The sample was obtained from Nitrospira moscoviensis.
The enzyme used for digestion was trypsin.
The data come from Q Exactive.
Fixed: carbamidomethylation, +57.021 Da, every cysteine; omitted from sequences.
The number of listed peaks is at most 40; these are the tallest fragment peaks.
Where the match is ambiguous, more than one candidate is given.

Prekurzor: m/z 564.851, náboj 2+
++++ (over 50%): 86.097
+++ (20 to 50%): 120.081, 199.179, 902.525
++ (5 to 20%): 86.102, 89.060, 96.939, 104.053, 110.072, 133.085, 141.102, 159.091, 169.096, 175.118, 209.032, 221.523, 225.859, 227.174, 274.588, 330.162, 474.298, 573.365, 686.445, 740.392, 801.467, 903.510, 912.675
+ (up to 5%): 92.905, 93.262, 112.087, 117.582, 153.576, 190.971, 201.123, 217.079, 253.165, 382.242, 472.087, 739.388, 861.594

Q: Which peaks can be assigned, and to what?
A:
86.097  immonium L/I
902.525  y8
199.179  a2
227.174  b2
175.118  y1
686.445  y6
573.365  y5
801.467  y7
474.298  y4
330.162  int(LTD)
112.087  immonium R-NH3
217.079  int(TD)
201.123  int(SL)

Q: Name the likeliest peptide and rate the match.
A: ILTDLVSLVR
Certainty: secure, 99%
Not ruled out: none